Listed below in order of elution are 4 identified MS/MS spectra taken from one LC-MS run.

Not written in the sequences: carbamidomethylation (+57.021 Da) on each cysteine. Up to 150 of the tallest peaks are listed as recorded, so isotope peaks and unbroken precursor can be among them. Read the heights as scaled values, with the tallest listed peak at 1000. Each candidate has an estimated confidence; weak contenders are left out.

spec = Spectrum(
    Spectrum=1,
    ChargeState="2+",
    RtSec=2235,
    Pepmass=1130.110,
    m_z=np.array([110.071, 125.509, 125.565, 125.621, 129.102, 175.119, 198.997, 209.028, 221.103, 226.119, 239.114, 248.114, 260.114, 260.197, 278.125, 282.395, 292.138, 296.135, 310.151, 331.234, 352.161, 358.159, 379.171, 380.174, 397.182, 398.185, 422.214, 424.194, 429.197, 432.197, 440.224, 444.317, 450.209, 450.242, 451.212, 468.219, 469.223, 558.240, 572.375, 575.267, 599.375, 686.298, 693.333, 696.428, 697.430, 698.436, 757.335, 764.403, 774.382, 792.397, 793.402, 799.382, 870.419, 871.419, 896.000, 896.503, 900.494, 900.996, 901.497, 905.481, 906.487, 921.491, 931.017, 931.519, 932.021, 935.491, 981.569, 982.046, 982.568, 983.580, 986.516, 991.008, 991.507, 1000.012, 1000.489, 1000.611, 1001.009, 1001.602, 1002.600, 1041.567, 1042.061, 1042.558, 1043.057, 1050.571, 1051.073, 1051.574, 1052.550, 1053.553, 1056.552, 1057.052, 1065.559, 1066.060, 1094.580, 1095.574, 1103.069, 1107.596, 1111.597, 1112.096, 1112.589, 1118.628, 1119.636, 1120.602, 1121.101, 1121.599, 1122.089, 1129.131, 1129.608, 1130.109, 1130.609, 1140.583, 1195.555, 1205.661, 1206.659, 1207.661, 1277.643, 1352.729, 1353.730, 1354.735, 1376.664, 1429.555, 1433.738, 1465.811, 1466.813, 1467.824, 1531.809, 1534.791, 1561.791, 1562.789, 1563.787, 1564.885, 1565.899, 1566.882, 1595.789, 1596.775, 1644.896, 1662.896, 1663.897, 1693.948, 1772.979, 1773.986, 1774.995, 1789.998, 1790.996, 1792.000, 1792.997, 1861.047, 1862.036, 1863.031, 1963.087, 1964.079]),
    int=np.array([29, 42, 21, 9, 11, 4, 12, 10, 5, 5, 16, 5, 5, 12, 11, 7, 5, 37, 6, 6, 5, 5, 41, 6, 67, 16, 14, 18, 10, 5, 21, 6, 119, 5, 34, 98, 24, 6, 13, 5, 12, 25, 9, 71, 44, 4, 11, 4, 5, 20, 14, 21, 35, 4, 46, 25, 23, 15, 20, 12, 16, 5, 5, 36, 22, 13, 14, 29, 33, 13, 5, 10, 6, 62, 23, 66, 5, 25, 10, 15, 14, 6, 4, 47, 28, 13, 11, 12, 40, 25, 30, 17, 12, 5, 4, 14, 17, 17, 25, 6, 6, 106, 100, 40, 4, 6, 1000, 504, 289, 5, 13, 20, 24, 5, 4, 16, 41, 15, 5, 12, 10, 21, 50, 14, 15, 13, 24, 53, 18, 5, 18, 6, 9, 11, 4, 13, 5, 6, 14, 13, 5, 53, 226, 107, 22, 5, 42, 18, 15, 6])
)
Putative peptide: ASHTAPQVLFSHREPPLELK picked at isotope +2 - very high
Modifications: none
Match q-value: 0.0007
Organism: Homo sapiens
Peak assignments: 110.071 imm. H, 129.102 y1-H2O+, 260.197 y2+, 278.125 b3-H2O+, 292.138 internal HTA-H2O, 296.135 b3+, 310.151 internal HTA, 379.171 b4-H2O+, 380.174 b4-H2O+ isotope, 397.182 b4+, 398.185 b4+ isotope, 440.224 a5+, 450.209 b5-H2O+, 451.212 b5-H2O+ isotope, 468.219 b5+, 469.223 b5+ isotope, 599.375 y5+, 693.333 b7+, 696.428 y6+, 697.430 y6+ isotope, 698.436 y6+ 2nd isotope, 764.403 a8+, 774.382 b8-H2O+, 792.397 b8+, 793.402 b8+ isotope, 905.481 b9+, 906.487 b9+ isotope, 931.017 y16++, 931.519 y16++ isotope, 932.021 y16++ 2nd isotope, 981.569 y8+, 982.568 y8+ isotope, 983.580 y8+ 2nd isotope, 1041.567 y18-NH3++, 1042.061 y18-NH3++ isotope, 1042.558 y18-NH3++ 2nd isotope, 1043.057 y18-NH3++ 3rd isotope, 1052.550 b10+, 1053.553 b10+ isotope, 1118.628 y9+, 1119.636 y9+ isotope, 1120.602 parent-NH3++, 1121.101 parent-NH3++ isotope, 1121.599 parent-NH3++ 2nd isotope, 1205.661 y10+, 1206.659 y10+ isotope, 1207.661 y10+ 2nd isotope, 1352.729 y11+, 1353.730 y11+ isotope, 1354.735 y11+ 2nd isotope, 1465.811 y12+, 1466.813 y12+ isotope, 1467.824 y12+ 2nd isotope, 1561.791 b14+, 1562.789 b14+ isotope, 1563.787 b14+ 2nd isotope, 1564.885 y13+, 1565.899 y13+ isotope, 1772.979 y15-NH3+, 1773.986 y15-NH3+ isotope, 1774.995 y15-NH3+ 2nd isotope, 1789.998 y15+, 1790.996 y15+ isotope, 1792.000 y15+ 2nd isotope, 1792.997 y15+ 3rd isotope

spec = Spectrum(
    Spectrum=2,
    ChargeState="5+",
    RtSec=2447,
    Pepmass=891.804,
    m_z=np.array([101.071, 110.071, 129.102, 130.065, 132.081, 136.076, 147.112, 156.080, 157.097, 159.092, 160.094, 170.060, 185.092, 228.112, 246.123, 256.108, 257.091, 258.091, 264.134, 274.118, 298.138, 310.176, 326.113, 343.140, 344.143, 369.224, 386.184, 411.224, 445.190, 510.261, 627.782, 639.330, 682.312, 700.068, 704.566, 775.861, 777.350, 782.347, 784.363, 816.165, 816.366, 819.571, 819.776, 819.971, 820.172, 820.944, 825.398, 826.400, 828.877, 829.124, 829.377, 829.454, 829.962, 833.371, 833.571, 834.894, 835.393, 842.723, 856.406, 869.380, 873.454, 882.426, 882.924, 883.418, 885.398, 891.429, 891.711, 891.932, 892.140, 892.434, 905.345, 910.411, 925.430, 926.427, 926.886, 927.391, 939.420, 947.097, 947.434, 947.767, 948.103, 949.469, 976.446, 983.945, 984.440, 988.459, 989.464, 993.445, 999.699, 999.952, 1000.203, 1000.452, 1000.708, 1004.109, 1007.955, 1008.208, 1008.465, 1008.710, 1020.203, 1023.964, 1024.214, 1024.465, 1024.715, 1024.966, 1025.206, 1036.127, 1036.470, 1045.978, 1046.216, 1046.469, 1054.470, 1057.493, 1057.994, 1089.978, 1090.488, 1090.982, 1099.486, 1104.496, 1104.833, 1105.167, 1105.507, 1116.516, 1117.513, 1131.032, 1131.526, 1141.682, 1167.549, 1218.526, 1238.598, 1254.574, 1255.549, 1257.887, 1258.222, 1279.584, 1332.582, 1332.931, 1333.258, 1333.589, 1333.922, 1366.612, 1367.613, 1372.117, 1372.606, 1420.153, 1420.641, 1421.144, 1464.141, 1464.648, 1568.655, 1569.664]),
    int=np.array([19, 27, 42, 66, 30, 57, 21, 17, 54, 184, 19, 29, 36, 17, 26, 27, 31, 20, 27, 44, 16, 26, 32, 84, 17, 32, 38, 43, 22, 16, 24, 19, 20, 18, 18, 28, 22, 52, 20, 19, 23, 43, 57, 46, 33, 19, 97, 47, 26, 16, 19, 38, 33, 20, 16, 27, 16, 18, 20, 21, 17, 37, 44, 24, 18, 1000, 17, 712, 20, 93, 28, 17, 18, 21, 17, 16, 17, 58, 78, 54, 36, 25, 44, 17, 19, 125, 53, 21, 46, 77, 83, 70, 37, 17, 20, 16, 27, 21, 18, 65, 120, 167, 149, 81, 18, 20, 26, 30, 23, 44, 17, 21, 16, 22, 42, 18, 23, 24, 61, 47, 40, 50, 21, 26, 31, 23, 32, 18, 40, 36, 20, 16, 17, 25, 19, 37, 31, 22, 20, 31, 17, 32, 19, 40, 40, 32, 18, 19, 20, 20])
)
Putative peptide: WSSPPQCEGLPCKSPPEISHGVVAHM(ox)SDSYQYGEEVTYK picked at isotope +2 - high
Modifications: oxidation on M26
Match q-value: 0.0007
Organism: Homo sapiens
Peak assignments: 101.071 imm. Q, 110.071 imm. H, 129.102 y1-H2O+, 136.076 imm. Y, 147.112 y1+, 159.092 imm. W, 160.094 imm. W isotope, 246.123 a2+, 256.108 b2-H2O+, 274.118 b2+, 310.176 y2+, 343.140 b3-H2O+, 344.143 b3-H2O+ isotope, 386.184 internal PCK, 411.224 y3+, 639.330 y5+, 825.398 y7+, 826.400 y7+ isotope, 926.886 y15++, 927.391 y15++ isotope, 947.097 y25+++, 947.434 y25+++ isotope, 947.767 y25+++ 2nd isotope, 948.103 y25+++ 3rd isotope, 988.459 y8+, 989.464 y8+ isotope, 1089.978 y19++, 1090.488 y19++ isotope, 1090.982 y19++ 2nd isotope, 1099.486 y9-NH3+, 1104.496 y29+++, 1104.833 y29+++ isotope, 1105.167 y29+++ 2nd isotope, 1105.507 y29+++ 3rd isotope, 1116.516 y9+, 1117.513 y9+ isotope, 1279.584 y10+, 1332.582 y35+++, 1366.612 y11+, 1367.613 y11+ isotope, 1420.153 y25++, 1568.655 y13+, 1569.664 y13+ isotope

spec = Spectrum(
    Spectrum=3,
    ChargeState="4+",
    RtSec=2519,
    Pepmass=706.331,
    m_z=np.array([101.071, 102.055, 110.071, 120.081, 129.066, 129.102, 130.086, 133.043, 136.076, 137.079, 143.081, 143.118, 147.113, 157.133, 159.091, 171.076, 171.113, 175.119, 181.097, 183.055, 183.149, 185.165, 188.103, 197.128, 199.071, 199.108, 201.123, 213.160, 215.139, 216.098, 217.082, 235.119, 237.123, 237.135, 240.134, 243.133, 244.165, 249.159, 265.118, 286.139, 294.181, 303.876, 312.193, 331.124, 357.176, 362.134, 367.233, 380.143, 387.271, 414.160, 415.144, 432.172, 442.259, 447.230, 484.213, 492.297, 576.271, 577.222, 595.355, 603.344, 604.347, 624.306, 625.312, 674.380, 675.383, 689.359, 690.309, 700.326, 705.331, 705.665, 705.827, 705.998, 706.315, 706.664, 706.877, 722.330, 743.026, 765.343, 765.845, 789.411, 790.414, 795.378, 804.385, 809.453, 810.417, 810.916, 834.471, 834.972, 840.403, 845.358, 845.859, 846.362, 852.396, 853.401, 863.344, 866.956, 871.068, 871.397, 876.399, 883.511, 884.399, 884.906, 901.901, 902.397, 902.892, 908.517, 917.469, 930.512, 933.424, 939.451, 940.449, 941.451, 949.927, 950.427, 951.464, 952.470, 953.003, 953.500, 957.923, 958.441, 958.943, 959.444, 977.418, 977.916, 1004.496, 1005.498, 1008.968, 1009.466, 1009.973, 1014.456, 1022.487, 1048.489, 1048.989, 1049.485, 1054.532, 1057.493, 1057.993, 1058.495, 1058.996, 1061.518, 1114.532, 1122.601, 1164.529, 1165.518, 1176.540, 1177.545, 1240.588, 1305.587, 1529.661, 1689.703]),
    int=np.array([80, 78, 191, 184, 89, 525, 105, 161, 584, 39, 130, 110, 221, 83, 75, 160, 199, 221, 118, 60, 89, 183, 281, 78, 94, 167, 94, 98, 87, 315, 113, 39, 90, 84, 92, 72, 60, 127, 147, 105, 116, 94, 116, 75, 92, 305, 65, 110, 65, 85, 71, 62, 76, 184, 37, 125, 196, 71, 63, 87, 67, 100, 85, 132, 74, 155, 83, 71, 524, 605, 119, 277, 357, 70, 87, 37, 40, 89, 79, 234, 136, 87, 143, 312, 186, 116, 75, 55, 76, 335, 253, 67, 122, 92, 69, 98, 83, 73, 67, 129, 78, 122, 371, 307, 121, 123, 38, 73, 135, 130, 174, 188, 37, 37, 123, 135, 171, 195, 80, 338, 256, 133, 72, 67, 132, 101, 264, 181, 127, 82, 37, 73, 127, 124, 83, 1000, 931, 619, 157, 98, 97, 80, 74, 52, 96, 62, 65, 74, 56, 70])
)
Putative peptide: NTDTYIPTIICSHEDKEDLEASNR picked at isotope +1 - very high
Modifications: only the fixed ones
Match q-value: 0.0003
Organism: Homo sapiens
Peak assignments: 102.055 imm. E, 110.071 imm. H, 133.043 imm. C(cam), 136.076 imm. Y, 137.079 imm. Y isotope, 171.113 internal PT-CO, 175.119 y1+, 181.097 internal PT-H2O, 188.103 a2+, 197.128 internal TI-H2O, 199.071 b2-NH3+, 199.108 internal PT, 215.139 internal TI, 216.098 b2+, 217.082 internal TD, 237.123 internal TY-CO, 243.133 internal LE, 265.118 internal TY, 294.181 internal IPT-H2O, 312.193 internal IPT, 331.124 b3+, 362.134 internal DTY-H2O, 380.143 internal DTY, 414.160 b4-H2O+, 415.144 b4-NH3+, 432.172 b4+, 447.230 y4+, 576.271 y5+, 577.222 b5-H2O+, 689.359 y6+, 690.309 b6-H2O+, 743.026 y19+++, 765.343 y13++, 765.845 y13++ isotope, 804.385 y7+, 845.358 y14++, 845.859 y14++ isotope, 846.362 y14++ 2nd isotope, 901.901 y15++, 902.397 y15++ isotope, 902.892 y15++ 2nd isotope, 933.424 y8+, 949.927 y16-NH3++, 950.427 y16-NH3++ isotope, 958.441 y16++, 958.943 y16++ isotope, 959.444 y16++ 2nd isotope, 1008.968 y17++, 1009.466 y17++ isotope, 1009.973 y17++ 2nd isotope, 1048.489 y18-H2O++, 1048.989 y18-NH3++, 1049.485 y18-NH3++ isotope, 1057.493 y18++, 1057.993 y18++ isotope, 1058.495 y18++ 2nd isotope, 1058.996 y18++ 3rd isotope, 1061.518 y9+, 1176.540 y10+, 1177.545 y10+ isotope, 1305.587 y11+, 1689.703 y14+

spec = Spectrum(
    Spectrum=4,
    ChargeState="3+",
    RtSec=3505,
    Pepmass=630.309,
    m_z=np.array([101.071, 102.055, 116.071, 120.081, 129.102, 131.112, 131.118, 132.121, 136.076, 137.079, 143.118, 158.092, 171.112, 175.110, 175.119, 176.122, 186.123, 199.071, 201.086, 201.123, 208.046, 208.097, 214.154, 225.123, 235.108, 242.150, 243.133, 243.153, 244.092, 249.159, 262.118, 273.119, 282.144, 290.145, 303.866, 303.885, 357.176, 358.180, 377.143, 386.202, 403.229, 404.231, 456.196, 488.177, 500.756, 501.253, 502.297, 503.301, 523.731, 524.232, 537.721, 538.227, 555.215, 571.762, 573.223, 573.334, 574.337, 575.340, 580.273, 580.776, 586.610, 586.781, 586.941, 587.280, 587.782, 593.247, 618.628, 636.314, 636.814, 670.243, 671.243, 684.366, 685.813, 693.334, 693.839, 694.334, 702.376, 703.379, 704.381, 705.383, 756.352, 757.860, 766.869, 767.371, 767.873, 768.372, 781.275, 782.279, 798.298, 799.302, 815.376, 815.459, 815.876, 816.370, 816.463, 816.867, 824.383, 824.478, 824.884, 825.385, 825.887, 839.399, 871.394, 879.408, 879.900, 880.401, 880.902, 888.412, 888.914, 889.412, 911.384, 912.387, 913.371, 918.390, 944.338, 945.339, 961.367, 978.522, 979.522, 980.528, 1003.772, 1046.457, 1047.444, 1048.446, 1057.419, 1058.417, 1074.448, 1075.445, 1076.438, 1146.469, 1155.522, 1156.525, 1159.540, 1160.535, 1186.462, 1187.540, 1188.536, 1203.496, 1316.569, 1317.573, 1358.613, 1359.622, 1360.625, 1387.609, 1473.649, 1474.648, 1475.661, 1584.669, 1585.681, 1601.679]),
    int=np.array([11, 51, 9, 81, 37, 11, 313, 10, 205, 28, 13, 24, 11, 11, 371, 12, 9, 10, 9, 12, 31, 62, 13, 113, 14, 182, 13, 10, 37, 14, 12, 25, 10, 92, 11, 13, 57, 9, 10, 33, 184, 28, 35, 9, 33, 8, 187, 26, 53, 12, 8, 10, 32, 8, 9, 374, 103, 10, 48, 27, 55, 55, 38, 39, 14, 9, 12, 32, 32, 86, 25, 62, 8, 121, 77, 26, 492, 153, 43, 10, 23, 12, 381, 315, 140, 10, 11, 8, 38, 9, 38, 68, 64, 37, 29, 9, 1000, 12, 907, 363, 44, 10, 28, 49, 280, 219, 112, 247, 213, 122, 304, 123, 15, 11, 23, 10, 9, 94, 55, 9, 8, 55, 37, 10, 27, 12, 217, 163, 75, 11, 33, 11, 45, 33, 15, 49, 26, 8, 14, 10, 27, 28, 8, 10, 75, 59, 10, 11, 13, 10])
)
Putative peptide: LQDFNVGDYIEAVLDR with a sodium ion in place of a proton (+21.982 Da); the site is not settled - high
Organism: Homo sapiens
Peak assignments: 101.071 imm. Q, 102.055 imm. E, 120.081 imm. F, 136.076 imm. Y, 137.079 imm. Y isotope, 143.118 internal AV-CO, 158.092 y1-NH3+, 171.112 internal AV, 175.119 y1+, 176.122 y1+ isotope, 201.086 internal EA, 214.154 a2+, 225.123 b2-NH3+, 242.150 b2+, 243.133 internal IE, 243.153 b2+ isotope, 244.092 internal QD, 262.118 internal FN, 273.119 y2-NH3+, 290.145 y2+, 357.176 b3+, 358.180 b3+ isotope, 377.143 internal DFN, 386.202 y3-NH3+, 403.229 y3+, 404.231 y3+ isotope, 502.297 y4+, 503.301 y4+ isotope, 573.334 y5+, 574.337 y5+ isotope, 575.340 y5+ 2nd isotope, 586.781 y10++, 587.280 y10++ isotope, 587.782 y10++ 2nd isotope, 636.314 y11++, 636.814 y11++ isotope, 684.366 y6-H2O+, 693.334 y12++, 693.839 y12++ isotope, 694.334 y12++ 2nd isotope, 702.376 y6+, 703.379 y6+ isotope, 704.381 y6+ 2nd isotope, 705.383 y6+ 3rd isotope, 757.860 y13-H2O++, 766.869 y13++, 767.371 y13++ isotope, 767.873 y13++ 2nd isotope, 768.372 y13++ 3rd isotope, 815.376 y14-H2O++, 815.459 y7+, 815.876 y14-NH3++, 816.463 y7+ isotope, 824.383 y14++, 824.884 y14++ isotope, 825.385 y14++ 2nd isotope, 825.887 y14++ 3rd isotope, 879.408 y15-H2O++, 879.900 y15-NH3++, 880.401 y15-NH3++ isotope, 880.902 y15-NH3++ 2nd isotope, 888.412 y15++, 888.914 y15++ isotope, 889.412 y15++ 2nd isotope, 911.384 b8+, 912.387 b8+ isotope, 978.522 y8+, 979.522 y8+ isotope, 980.528 y8+ 2nd isotope, 1046.457 a9+, 1057.419 b9-NH3+, 1058.417 b9-NH3+ isotope, 1074.448 b9+, 1075.445 b9+ isotope, 1155.522 y10-NH3+, 1156.525 y10-NH3+ isotope, 1159.540 a10+, 1160.535 a10+ isotope, 1187.540 b10+, 1188.536 b10+ isotope, 1316.569 b11+, 1317.573 b11+ isotope, 1359.622 a12+, 1360.625 a12+ isotope, 1387.609 b12+

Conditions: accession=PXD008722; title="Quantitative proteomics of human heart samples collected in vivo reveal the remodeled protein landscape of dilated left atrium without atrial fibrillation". The sample comes from Homo sapiens. Deep label-free proteomics of cardiac biopsies taken during mitral valve surgery from patients with mitral valve regurgitation and dilated left atrium but no atrial fibrillation, comparing right atrium, left atrium and left ventricle. These runs cover only right atrial biopsies from three individuals, each pre-fractionated into 12 high-pH fractions. The sample: material: right atrium biopsy; clinical group: mitral valve regurgitation; fraction: 1. Peptides were generated by digestion with trypsin. Fragmentation was carried out by HCD, with Q Exactive as the instrument.